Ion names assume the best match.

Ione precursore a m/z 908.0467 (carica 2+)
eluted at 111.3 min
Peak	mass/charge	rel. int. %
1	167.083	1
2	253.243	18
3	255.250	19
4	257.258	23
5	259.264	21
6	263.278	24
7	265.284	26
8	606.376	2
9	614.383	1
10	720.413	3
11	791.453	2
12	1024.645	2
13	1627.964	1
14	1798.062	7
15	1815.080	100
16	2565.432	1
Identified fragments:
* 614.383 = y(2) +YK(+304.21)
* 1024.645 = y(6)
* 606.376 = b(3) +(+304.21)-TTV
* 720.413 = b(4) +N
* 791.453 = b(5) +A
* 1815.080 = p
Putative peptide: (+304.21)-TTVNAPSLLYK(+304.21)
Estimated probability: 90%
Also possible: n/a
Elemental formula: C71[13C]14H141N15[15N]4O23; Monoisotopic mass: 1814.0799 Da; Error: -0.6 ppm; Backbone bonds with an ion: 4 of 10; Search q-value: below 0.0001

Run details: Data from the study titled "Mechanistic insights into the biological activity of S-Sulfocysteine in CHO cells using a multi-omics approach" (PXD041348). The material is from Cricetulus griseus. Conditions of this sample: run type: fraction series; strain: CHO-K1 GS; material: cells; extract: tryptic peptides, high pH reversed-phase fraction; fraction: fraction 4. The proteins underwent trypsin digestion. MS/MS acquired on timsTOF Pro.